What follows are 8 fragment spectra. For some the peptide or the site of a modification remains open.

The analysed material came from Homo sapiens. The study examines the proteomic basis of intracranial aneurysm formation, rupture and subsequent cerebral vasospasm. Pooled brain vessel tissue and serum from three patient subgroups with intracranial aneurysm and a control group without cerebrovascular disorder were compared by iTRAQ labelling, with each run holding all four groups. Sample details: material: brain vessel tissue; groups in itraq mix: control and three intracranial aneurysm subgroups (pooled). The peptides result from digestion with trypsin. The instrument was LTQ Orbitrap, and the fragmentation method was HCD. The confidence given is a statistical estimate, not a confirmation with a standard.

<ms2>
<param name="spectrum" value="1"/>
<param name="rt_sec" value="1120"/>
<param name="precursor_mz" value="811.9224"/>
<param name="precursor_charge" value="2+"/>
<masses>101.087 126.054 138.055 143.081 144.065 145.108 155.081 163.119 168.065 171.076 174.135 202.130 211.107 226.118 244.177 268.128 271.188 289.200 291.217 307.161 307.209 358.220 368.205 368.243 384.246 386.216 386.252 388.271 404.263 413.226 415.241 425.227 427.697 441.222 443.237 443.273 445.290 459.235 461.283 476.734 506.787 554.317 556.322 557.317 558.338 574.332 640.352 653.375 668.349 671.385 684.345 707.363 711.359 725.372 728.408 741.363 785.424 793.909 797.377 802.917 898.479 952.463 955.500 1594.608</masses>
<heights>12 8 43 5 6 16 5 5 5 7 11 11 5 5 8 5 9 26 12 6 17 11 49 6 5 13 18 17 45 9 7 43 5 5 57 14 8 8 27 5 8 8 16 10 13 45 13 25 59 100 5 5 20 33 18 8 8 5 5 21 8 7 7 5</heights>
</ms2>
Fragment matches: [(291.217, "y1"), (404.263, "y2"), (461.283, "y3"), (574.332, "y4"), (671.385, "y5"), (728.408, "y6"), (785.424, "y7"), (898.479, "y8"), (955.500, "y9"), (711.359, "y14²⁺"), (202.130, "b1"), (386.216, "b3"), (443.237, "b4"), (668.349, "b6"), (725.372, "b7"), (952.463, "b10"), (386.252, "y2-H2O"), (443.273, "y3-H2O"), (556.322, "y4-H2O"), (441.222, "y8-NH3²⁺"), (368.205, "b3-H2O"), (425.227, "b4-H2O"), (707.363, "b7-H2O"), (174.135, "a1"), (271.188, "a2"), (358.220, "a3"), (415.241, "a4"), (640.352, "a6"), (802.917, "prec-H2O²⁺"), (143.081, "int. GP(ox)-CO"), (155.081, "int. GP"), (171.076, "int. GP(ox)"), (211.107, "int. PP(ox)"), (226.118, "int. PQ"), (268.128, "int. GPP(ox)"), (145.108, "intact tag")]
Candidates:
  (itraq4)-GPSGPQGP(ox)GGPP(ox)GP(ox)K(itraq4) 75%

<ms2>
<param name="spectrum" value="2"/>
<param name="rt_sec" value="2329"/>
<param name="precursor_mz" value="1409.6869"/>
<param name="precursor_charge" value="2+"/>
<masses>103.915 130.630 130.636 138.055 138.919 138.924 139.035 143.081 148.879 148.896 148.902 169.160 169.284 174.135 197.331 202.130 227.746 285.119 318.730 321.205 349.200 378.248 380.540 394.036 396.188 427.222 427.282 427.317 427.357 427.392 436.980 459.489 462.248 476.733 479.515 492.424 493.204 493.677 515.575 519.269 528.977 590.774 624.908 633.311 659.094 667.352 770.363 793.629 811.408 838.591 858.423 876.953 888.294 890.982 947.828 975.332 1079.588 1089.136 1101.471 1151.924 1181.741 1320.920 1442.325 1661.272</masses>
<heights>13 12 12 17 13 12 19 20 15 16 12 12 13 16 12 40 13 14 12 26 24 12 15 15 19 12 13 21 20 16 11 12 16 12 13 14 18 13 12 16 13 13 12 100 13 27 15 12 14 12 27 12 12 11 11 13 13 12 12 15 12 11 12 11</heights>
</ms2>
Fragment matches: [(667.352, "y7"), (811.408, "y9"), (202.130, "b1"), (349.200, "b2"), (462.248, "b3"), (519.269, "b4"), (633.311, "b5"), (858.423, "b8"), (770.363, "b7-NH3"), (174.135, "a1"), (321.205, "a2"), (285.119, "int. P(ox)GN"), (396.188, "int. PGAP(ox)G")]
Candidates:
  (itraq4)-GFP(ox)GNPGAP(ox)GSP(ox)GPAGQQGAIGSP(ox)GPAGPR 30%

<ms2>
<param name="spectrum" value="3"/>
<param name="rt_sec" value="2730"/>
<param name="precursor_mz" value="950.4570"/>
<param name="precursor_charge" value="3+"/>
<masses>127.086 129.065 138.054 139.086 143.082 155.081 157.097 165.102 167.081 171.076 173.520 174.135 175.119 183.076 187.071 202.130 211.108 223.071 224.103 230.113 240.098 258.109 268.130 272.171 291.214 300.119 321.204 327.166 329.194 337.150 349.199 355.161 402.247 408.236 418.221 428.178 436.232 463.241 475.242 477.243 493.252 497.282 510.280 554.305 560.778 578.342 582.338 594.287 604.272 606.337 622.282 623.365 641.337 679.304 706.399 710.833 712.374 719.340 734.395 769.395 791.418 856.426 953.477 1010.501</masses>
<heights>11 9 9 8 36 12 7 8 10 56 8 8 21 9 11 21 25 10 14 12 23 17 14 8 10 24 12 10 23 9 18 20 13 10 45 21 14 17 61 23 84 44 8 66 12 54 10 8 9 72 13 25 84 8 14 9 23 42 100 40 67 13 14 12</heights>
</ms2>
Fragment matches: [(175.119, "y1"), (272.171, "y2"), (329.194, "y3"), (165.102, "y3²⁺"), (497.282, "y5"), (554.305, "y6"), (641.337, "y7"), (712.374, "y8"), (769.395, "y9"), (856.426, "y10"), (953.477, "y11"), (477.243, "y11²⁺"), (1010.501, "y12"), (719.340, "y16²⁺"), (202.130, "b1"), (349.199, "b2"), (436.232, "b3"), (493.252, "b4"), (606.337, "b5"), (734.395, "b6"), (791.418, "b7"), (560.778, "y13-H2O²⁺"), (710.833, "y16-NH3²⁺"), (418.221, "b3-H2O"), (475.242, "b4-H2O"), (174.135, "a1"), (321.204, "a2"), (408.236, "a3"), (578.342, "a5"), (706.399, "a6"), (127.086, "int. GP-CO"), (129.065, "int. GA"), (143.082, "int. P(ox)G-CO"), (155.081, "int. GP"), (171.076, "int. P(ox)G"), (187.071, "int. GE"), (211.108, "int. PP(ox)"), (230.113, "int. EQ-CO"), (240.098, "int. EQ-H2O"), (258.109, "int. EQ"), (268.130, "int. GPP(ox)"), (300.119, "int. P(ox)GE"), (355.161, "int. PP(ox)GS"), (428.178, "int. P(ox)GEQ")]
Candidates:
  (itraq4)-GFSGLQGPP(ox)GPP(ox)GSP(ox)GEQGPSGASGPAGPR 60%

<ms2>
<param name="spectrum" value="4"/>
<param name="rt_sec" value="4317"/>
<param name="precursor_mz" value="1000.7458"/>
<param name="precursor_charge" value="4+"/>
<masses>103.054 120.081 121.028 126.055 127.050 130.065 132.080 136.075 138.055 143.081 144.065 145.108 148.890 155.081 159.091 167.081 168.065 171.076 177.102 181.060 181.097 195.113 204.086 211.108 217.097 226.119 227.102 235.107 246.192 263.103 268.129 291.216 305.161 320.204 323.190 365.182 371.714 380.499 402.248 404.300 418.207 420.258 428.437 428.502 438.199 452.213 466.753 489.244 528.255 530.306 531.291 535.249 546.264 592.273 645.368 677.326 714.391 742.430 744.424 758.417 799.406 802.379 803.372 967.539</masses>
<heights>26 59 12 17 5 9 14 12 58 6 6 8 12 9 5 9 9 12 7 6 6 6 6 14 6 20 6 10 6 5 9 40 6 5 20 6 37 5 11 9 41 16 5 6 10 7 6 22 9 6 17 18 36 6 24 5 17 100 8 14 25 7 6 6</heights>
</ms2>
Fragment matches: [(291.216, "y1"), (420.258, "y2"), (645.368, "y4"), (323.190, "y4²⁺"), (742.430, "y5"), (371.714, "y5²⁺"), (967.539, "y7"), (418.207, "b3"), (489.244, "b4"), (546.264, "b5"), (799.406, "b8"), (402.248, "y2-H2O"), (530.306, "y3-H2O"), (531.291, "y3-NH3"), (528.255, "b5-H2O"), (143.081, "int. GP(ox)-CO"), (155.081, "int. GP"), (171.076, "int. GP(ox)"), (195.113, "int. PP"), (211.108, "int. PP(ox)"), (217.097, "int. FS-H2O"), (226.119, "int. PQ"), (227.102, "int. P(ox)P(ox)"), (235.107, "int. FS"), (263.103, "int. FD"), (268.129, "int. P(ox)GP"), (365.182, "int. PP(ox)GP"), (438.199, "int. P(ox)GPP(ox)G"), (452.213, "int. PPQE"), (535.249, "int. P(ox)GPP(ox)GP"), (677.326, "int. PQPPQE"), (120.081, "Imm-F"), (145.108, "intact tag")]
Candidates:
  (itraq4)-TGDAGPVGP(ox)P(ox)GPP(ox)GPP(ox)GPPGPPSAGFDFSFLPQPPQEK(itraq4) 10%
  (itraq4)-TGDAGPVGP(ox)P(ox)GPP(ox)GPPGPP(ox)GPPSAGFDFSFLPQPPQEK(itraq4) 10%
  (itraq4)-TGDAGPVGPP(ox)GP(ox)P(ox)GPP(ox)GPPGPPSAGFDFSFLPQPPQEK(itraq4) 5%
  (itraq4)-TGDAGPVGPP(ox)GP(ox)P(ox)GPPGPP(ox)GPPSAGFDFSFLPQPPQEK(itraq4) 5%
The fragments leave the site open.

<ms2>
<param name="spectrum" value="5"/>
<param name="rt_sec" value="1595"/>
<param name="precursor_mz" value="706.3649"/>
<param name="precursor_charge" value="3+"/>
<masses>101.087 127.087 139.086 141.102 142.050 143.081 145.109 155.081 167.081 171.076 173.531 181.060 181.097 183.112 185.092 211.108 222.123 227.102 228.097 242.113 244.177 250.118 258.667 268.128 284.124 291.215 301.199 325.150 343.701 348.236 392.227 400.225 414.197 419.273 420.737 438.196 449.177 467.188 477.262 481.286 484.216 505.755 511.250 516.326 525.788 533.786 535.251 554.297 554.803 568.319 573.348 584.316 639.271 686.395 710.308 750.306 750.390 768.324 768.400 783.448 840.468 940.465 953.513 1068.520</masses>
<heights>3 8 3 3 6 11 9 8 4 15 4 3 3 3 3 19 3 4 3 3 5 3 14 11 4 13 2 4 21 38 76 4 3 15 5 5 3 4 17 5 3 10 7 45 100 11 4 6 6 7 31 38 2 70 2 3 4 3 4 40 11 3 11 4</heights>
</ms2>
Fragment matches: [(291.215, "y1"), (348.236, "y2"), (419.273, "y3"), (516.326, "y4"), (258.667, "y4²⁺"), (573.348, "y5"), (686.395, "y6"), (343.701, "y6²⁺"), (783.448, "y7"), (392.227, "y7²⁺"), (840.468, "y8"), (420.737, "y8²⁺"), (953.513, "y9"), (477.262, "y9²⁺"), (525.788, "y10²⁺"), (554.297, "y11²⁺"), (244.177, "b1"), (301.199, "b2"), (584.316, "b5"), (768.400, "b7"), (750.390, "b7-H2O"), (127.087, "int. GP-CO"), (143.081, "int. GP(ox)-CO"), (155.081, "int. GP"), (167.081, "int. PS-H2O"), (171.076, "int. GP(ox)"), (183.112, "int. PP(ox)-CO"), (185.092, "int. PS"), (211.108, "int. PP(ox)"), (227.102, "int. P(ox)P(ox)"), (242.113, "int. GPS"), (268.128, "int. P(ox)GP"), (284.124, "int. GP(ox)P(ox)"), (325.150, "int. GPP(ox)G"), (438.196, "int. P(ox)GPP(ox)G"), (484.216, "int. PSGNAG"), (535.251, "int. PP(ox)GPP(ox)G"), (145.109, "intact tag"), (554.803, "y11²⁺ isotope")]
Candidates:
  (itraq4)-VGP(ox)P(ox)GPSGNAGPP(ox)GPP(ox)GPAGK(itraq4) 60%
  (itraq4)-VGPP(ox)GP(ox)SGNAGPP(ox)GPP(ox)GPAGK(itraq4) 10%
The fragments leave the site open.

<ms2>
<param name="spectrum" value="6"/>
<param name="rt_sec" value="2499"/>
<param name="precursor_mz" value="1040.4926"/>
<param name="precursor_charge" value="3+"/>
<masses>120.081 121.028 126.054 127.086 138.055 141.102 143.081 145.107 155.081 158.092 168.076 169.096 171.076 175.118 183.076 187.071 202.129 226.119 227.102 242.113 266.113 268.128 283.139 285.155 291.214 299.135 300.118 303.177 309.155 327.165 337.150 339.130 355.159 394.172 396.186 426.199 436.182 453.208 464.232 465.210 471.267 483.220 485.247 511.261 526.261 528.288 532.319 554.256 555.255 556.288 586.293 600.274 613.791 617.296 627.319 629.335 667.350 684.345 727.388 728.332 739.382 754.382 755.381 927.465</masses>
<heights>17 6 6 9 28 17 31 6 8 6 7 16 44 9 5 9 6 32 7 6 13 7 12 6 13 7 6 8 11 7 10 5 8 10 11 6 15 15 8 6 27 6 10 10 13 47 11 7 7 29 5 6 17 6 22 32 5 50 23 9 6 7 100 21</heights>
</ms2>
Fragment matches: [(175.118, "y1"), (303.177, "y3"), (471.267, "y5"), (528.288, "y6"), (629.335, "y7"), (927.465, "y10"), (464.232, "y10²⁺"), (613.791, "y13²⁺"), (202.129, "b1"), (485.247, "b4"), (556.288, "b5"), (627.319, "b6"), (684.345, "b7"), (755.381, "b8"), (158.092, "y1-NH3"), (511.261, "y6-NH3"), (739.382, "y8-H2O"), (727.388, "a8"), (127.086, "int. GP-CO"), (141.102, "int. PA-CO"), (143.081, "int. AA"), (155.081, "int. GP"), (169.096, "int. PA"), (171.076, "int. P(ox)G"), (187.071, "int. GE"), (226.119, "int. PQ"), (227.102, "int. P(ox)P(ox)"), (242.113, "int. P(ox)GA"), (268.128, "int. P(ox)GP"), (283.139, "int. GPQ"), (299.135, "int. P(ox)GQ"), (300.118, "int. GEP(ox)"), (327.165, "int. TGPA"), (355.159, "int. P(ox)P(ox)GA"), (396.186, "int. P(ox)GPQ"), (426.199, "int. P(ox)P(ox)GAA"), (453.208, "int. P(ox)GPQG"), (483.220, "int. P(ox)P(ox)GAAG"), (554.256, "int. P(ox)GQTGP"), (600.274, "int. P(ox)GPQGF"), (120.081, "Imm-F")]
Candidates:
  (itraq4)-GP(ox)P(ox)GAAGAP(ox)GPQGFQGPAGEP(ox)GEP(ox)GQTGPAGAR 35%

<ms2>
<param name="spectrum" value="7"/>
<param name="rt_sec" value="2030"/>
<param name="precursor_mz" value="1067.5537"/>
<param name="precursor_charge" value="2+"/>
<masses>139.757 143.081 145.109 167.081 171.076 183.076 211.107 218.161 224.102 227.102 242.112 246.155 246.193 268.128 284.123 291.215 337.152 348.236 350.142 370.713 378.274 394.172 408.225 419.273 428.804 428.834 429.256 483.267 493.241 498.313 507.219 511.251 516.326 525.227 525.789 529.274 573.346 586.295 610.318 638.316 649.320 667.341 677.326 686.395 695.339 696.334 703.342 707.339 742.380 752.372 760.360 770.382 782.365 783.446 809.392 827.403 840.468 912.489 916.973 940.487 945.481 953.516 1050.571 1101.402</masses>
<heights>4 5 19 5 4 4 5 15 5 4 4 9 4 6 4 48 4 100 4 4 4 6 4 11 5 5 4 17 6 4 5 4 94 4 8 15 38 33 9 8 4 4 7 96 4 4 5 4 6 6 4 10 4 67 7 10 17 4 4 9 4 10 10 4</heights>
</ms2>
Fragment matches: [(291.215, "y1"), (348.236, "y2"), (419.273, "y3"), (516.326, "y4"), (573.346, "y5"), (686.395, "y6"), (783.446, "y7"), (840.468, "y8"), (953.516, "y9"), (1050.571, "y10"), (525.789, "y10²⁺"), (246.155, "b1"), (529.274, "b4"), (586.295, "b5"), (770.382, "b7"), (827.403, "b8"), (940.487, "b9"), (498.313, "y4-H2O"), (752.372, "b7-H2O"), (809.392, "b8-H2O"), (218.161, "a1"), (742.380, "a7"), (912.489, "a9"), (143.081, "int. GP(ox)-CO"), (171.076, "int. GP(ox)"), (211.107, "int. PP(ox)"), (224.102, "int. GPS-H2O"), (227.102, "int. P(ox)P(ox)"), (242.112, "int. GPS"), (268.128, "int. P(ox)GP"), (284.123, "int. GP(ox)P(ox)"), (493.241, "int. PP(ox)GPAG"), (525.227, "int. P(ox)P(ox)GPSG"), (145.109, "intact tag")]
Candidates:
  (itraq4)-TGP(ox)P(ox)GPSGISGPP(ox)GPP(ox)GPAGK(itraq4) 75%

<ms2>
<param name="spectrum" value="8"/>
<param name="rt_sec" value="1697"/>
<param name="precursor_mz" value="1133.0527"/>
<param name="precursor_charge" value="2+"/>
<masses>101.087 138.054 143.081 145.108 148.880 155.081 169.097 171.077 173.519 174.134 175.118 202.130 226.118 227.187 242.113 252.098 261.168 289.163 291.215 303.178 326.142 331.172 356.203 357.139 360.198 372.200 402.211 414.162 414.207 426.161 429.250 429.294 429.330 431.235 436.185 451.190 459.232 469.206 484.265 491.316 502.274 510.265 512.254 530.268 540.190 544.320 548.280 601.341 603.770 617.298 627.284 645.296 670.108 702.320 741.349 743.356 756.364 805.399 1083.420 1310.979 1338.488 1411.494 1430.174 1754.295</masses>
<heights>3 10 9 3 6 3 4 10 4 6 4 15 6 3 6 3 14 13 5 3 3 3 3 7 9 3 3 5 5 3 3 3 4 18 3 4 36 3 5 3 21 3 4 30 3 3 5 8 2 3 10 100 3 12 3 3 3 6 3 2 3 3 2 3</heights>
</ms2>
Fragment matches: [(175.118, "y1"), (303.178, "y2"), (360.198, "y3"), (431.235, "y4"), (544.320, "y5"), (601.341, "y6"), (202.130, "b1"), (289.163, "b2"), (402.211, "b3"), (459.232, "b4"), (530.268, "b5"), (645.296, "b6"), (702.320, "b7"), (414.207, "y4-NH3"), (512.254, "b5-H2O"), (627.284, "b6-H2O"), (174.134, "a1"), (261.168, "a2"), (502.274, "a5"), (617.298, "a6"), (143.081, "int. P(ox)G-CO"), (155.081, "int. GP"), (169.097, "int. PA"), (171.077, "int. P(ox)G"), (226.118, "int. PQ"), (242.113, "int. P(ox)GA"), (357.139, "int. P(ox)GAD"), (414.162, "int. P(ox)GADG"), (145.108, "intact tag")]
Candidates:
  (itraq4)-GSP(ox)GADGPAGAP(ox)GTP(ox)GPQGIAGQR 60%